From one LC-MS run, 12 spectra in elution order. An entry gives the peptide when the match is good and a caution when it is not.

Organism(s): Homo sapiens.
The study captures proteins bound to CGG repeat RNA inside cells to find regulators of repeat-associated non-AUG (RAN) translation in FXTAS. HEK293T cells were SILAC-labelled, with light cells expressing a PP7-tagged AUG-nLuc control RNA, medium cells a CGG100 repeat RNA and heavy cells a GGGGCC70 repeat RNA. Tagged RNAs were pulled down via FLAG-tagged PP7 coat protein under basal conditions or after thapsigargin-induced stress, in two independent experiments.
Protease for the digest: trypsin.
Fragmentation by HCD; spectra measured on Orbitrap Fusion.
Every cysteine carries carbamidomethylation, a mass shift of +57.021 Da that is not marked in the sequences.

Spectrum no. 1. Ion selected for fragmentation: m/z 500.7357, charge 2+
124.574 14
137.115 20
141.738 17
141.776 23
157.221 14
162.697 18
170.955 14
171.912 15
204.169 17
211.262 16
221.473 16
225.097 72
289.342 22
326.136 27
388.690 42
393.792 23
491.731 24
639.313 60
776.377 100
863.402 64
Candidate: HSHGETGNR[+6.0201] (medium, 75%) or other (very low, 25%)
Peak labels: 225.097: b2, 388.690: y7^2+, 491.731: prec-H2O^2+, 639.313: y6, 776.377: y7, 863.402: y8

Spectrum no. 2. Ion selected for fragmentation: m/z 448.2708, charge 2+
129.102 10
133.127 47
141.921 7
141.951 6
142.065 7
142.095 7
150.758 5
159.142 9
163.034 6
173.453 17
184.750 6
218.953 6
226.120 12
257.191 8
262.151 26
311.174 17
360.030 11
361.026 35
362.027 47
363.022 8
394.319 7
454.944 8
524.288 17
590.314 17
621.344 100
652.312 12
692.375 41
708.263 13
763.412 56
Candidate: K[+4.0251]AAPGAAGSR[+6.0201] (fairly high, 90%)
Chemical formula: C30[13C]6H60[2H]4N14O12
Protein's organism: Homo sapiens
Peak labels: 226.120: internal APG, 257.191: b3-H2O, 311.174: y7^2+, 524.288: y6, 621.344: y7, 692.375: y8, 763.412: y9

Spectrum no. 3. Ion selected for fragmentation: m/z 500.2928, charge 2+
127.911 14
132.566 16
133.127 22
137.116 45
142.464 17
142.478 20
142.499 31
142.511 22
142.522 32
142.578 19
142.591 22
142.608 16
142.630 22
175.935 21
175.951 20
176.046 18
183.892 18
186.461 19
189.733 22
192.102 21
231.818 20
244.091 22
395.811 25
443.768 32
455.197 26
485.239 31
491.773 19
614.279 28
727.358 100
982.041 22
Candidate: K[+8.0142]K[+8.0142]LEGGGER[+10.0083] (medium, 80%) or other (very low, 20%)
Peak labels: 244.091: internal EGG, 485.239: y5, 491.773: prec-NH3^2+, 614.279: y6, 727.358: y7

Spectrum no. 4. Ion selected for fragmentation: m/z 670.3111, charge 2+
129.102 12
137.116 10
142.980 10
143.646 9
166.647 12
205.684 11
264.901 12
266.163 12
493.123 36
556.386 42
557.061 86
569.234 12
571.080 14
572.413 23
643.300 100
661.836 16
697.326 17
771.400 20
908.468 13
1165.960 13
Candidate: STQDHKPCNPR (fairly high, 85%) or other (very low, 15%)
Chemical formula: C53H86N20O19S
Protein's organism: Homo sapiens
Termini: one end was not made by the enzyme
Peak labels: 569.234: b5, 643.300: y5, 697.326: b6, 771.400: y6, 908.468: y7

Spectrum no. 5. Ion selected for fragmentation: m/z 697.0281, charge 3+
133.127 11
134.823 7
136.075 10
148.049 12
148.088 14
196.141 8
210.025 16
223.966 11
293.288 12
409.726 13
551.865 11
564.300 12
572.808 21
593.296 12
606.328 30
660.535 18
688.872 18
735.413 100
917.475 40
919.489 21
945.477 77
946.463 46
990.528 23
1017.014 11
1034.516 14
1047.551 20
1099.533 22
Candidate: TEEAR[+6.0201]PSPAPGPGTPTGTPTR[+6.0201] (fairly high, 90%)
Chemical formula: C75[13C]12H141N27O32
Protein's organism: Homo sapiens
Peak labels: 409.726: y8-H2O^2+, 564.300: y12-NH3^2+, 572.808: y12^2+, 593.296: b5, 735.413: y7, 917.475: a9, 945.477: b9, 946.463: b20-NH3^2+, 990.528: y10, 1047.551: y11, 1099.533: b11

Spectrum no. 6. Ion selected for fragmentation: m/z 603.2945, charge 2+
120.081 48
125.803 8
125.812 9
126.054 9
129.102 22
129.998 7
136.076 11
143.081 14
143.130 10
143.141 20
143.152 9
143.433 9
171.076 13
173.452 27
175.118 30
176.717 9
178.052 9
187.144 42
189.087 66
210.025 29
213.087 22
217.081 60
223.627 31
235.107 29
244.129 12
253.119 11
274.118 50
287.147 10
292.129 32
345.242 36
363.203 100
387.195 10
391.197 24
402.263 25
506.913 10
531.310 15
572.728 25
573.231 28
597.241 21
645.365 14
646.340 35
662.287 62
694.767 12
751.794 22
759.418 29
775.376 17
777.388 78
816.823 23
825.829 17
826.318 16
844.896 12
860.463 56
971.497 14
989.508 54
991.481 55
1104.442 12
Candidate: SEETLDEGPPK[+4.0251] (high, 99%)
Chemical formula: C50H76[2H]4N12O22
Protein's organism: Homo sapiens
Peak labels: 189.087: a2, 217.081: b2, 345.242: y3, 402.263: y4, 531.310: y5, 646.340: y6, 759.418: y7, 860.463: y8, 971.497: y9-H2O, 989.508: y9

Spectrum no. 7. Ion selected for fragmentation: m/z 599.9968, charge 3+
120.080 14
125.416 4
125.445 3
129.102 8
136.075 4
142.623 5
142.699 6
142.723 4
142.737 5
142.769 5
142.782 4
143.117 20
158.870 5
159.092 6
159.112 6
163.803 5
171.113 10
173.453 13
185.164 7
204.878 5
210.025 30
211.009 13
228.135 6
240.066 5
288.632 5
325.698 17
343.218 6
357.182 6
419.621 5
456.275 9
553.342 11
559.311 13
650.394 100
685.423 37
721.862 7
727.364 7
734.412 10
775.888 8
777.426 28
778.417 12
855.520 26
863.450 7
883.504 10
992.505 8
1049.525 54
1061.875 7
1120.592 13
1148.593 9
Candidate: IR[+6.0201]LESEEEGVPSTAIR[+6.0201] (fairly high, 85%) or other (very low, 15%)
Chemical formula: C63[13C]12H128N22O28
Protein's organism: Homo sapiens
Peak labels: 325.698: y6^2+, 553.342: y5, 650.394: y6, 734.412: b6, 863.450: b7, 992.505: b8, 1049.525: b9, 1120.592: a10, 1148.593: b10

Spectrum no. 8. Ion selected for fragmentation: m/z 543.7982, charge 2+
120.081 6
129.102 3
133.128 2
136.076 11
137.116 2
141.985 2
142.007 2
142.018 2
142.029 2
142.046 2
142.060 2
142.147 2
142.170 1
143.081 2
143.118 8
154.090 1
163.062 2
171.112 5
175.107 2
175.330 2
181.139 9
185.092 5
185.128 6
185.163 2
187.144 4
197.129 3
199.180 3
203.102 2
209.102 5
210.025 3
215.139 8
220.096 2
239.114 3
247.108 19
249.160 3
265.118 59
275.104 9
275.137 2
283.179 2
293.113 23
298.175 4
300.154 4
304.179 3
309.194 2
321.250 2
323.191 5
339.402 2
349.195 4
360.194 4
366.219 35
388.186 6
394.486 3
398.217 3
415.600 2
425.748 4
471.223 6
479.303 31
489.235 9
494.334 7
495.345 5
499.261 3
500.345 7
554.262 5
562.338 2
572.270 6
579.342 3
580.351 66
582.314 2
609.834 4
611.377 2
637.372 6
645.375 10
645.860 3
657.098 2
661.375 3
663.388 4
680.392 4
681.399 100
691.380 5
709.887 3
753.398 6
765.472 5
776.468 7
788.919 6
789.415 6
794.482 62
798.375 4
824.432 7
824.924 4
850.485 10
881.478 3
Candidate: EYLTTLGQR[+6.0201] (high, 99%)
Chemical formula: C41[13C]6H77N13O16
Protein's organism: Homo sapiens
Peak labels: 136.076: immonium Y, 143.118: internal LG-CO, 171.112: internal LG, 175.107: internal TT-CO, 181.139: y1, 185.092: internal TT-H2O, 187.144: internal LT-CO, 197.129: internal LT-H2O, 203.102: internal TT, 215.139: internal LT, 265.118: a2, 275.104: b2-H2O, 293.113: b2, 309.194: y2, 349.195: y3-NH3, 366.219: y3, 388.186: b3-H2O, 479.303: y4, 489.235: b4-H2O, 562.338: y5-H2O, 580.351: y5, 663.388: y6-H2O, 681.399: y6, 776.468: y7-H2O, 794.482: y7

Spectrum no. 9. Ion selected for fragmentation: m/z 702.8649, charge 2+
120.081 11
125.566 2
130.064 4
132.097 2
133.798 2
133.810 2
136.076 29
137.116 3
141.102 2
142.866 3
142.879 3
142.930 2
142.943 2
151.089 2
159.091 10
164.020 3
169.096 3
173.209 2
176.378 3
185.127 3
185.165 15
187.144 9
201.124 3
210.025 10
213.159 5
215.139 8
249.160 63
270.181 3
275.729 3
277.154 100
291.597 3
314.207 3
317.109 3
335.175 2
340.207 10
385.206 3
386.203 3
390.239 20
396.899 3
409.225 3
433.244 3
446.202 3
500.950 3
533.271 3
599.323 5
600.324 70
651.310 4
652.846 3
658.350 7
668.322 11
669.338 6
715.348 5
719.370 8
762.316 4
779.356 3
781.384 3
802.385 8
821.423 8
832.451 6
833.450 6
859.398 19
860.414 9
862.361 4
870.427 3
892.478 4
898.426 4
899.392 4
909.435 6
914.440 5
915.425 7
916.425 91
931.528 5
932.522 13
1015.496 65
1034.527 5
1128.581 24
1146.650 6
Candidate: LYIVGGSDPYGQK[+8.0142] (high, 99%)
Chemical formula: C58[13C]6H97N13[15N]2O20
Protein's organism: Homo sapiens
Peak labels: 136.076: immonium Y, 137.116: y1-H2O, 185.165: internal IV-CO, 213.159: internal IV, 249.160: a2, 270.181: internal IVG, 277.154: b2, 317.109: internal GGSD, 340.207: y3, 390.239: b3, 433.244: internal YIVG, 446.202: internal PYGQ, 600.324: y5, 715.348: y6, 802.385: y7, 859.398: y8, 899.392: y9-NH3, 916.425: y9, 1015.496: y10, 1128.581: y11

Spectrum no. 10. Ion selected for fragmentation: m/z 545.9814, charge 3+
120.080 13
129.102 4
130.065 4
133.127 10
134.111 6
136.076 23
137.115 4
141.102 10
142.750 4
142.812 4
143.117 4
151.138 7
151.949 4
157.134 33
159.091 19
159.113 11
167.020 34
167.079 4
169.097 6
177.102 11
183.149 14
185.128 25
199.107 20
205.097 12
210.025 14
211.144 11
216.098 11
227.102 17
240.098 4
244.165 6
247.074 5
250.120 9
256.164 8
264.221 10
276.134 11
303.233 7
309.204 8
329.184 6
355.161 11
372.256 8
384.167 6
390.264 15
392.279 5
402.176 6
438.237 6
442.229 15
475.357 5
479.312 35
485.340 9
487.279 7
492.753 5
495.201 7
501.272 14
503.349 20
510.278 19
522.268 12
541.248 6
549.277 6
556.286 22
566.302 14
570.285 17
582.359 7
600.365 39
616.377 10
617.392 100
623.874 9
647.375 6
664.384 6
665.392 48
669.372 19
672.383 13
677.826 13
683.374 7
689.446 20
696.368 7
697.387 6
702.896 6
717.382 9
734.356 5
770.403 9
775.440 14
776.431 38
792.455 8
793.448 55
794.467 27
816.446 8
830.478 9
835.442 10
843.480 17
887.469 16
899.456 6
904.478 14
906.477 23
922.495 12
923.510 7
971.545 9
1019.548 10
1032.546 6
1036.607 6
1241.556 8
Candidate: K[+4.0251]GISLNPEQWSQLK[+4.0251] (high, 99%)
Chemical formula: C73H110[2H]8N20O22
Protein's organism: Homo sapiens
Peak labels: 133.127: y1-H2O, 134.111: y1-NH3, 143.117: b3-H2O^2+, 151.138: y1, 159.091: immonium W, 199.107: internal PE-CO, 216.098: internal SQ, 227.102: internal PE, 264.221: y2, 303.233: b3, 329.184: internal SQL, 355.161: internal PEQ, 372.256: b4-H2O, 384.167: internal QWS-H2O, 390.264: b4, 392.279: y3, 402.176: internal QWS, 475.357: a5, 479.312: y4, 485.340: b5-H2O, 501.272: y8-H2O^2+, 503.349: b5, 510.278: y8^2+, 600.365: b6-NH3, 617.392: b6, 647.375: y5-H2O, 665.392: y5, 775.440: y6-H2O, 776.431: y6-NH3, 793.448: y6, 843.480: b8, 904.478: y7-H2O, 922.495: y7, 971.545: b9, 1019.548: y8

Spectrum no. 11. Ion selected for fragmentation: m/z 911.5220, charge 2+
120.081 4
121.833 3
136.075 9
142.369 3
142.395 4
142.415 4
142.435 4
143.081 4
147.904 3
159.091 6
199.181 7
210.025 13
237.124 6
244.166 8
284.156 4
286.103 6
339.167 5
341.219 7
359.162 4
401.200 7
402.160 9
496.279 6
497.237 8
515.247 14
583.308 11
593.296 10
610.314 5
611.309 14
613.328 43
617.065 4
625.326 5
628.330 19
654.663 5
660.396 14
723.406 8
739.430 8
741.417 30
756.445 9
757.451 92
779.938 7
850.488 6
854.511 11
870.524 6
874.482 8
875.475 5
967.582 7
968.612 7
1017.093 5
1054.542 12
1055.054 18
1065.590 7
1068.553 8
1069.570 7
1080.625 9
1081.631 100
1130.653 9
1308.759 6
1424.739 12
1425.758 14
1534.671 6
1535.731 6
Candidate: ILSAENIPNLPPGGGLAGK[+4.0251] (fairly high, 90%)
Chemical formula: C81H132[2H]4N22O25
Protein's organism: Homo sapiens
Peak labels: 199.181: a2, 401.200: internal LSAE, 402.160: internal SAEN, 496.279: b5-H2O, 610.314: b6-H2O, 611.309: b6-NH3, 628.330: b6, 660.396: y8, 723.406: b7-H2O, 741.417: b7, 757.451: y9, 870.524: y10, 1065.590: b10, 1081.631: y12, 1308.759: y14

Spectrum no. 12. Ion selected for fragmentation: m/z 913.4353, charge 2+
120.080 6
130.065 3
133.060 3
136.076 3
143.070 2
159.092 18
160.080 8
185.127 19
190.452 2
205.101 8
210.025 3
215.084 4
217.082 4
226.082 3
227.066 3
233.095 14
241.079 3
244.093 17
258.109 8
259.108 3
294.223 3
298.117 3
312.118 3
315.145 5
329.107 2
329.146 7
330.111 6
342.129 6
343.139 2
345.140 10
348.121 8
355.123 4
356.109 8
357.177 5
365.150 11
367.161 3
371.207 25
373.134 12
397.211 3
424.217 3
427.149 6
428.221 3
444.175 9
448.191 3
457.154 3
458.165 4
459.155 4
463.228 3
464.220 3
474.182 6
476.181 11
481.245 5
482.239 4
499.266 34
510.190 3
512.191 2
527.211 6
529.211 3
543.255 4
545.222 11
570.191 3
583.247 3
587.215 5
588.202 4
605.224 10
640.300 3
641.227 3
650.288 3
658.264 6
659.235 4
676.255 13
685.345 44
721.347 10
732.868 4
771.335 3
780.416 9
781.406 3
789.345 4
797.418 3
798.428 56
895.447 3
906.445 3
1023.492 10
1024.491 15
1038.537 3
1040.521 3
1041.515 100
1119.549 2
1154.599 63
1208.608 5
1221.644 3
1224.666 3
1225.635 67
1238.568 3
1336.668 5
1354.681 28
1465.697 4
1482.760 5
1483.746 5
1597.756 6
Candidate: MTDQEAIQDLWQWR[+6.0201] (low, 60%) or other (low, 40%)
Peak labels: 159.092: immonium W, 205.101: a2, 215.084: b2-H2O, 233.095: b2, 330.111: b3-H2O, 348.121: b3, 458.165: b4-H2O, 459.155: b4-NH3, 476.181: b4, 587.215: b5-H2O, 588.202: b5-NH3, 605.224: b5, 659.235: b6-NH3, 676.255: b6, 771.335: b7-H2O, 789.345: b7, 1221.644: y9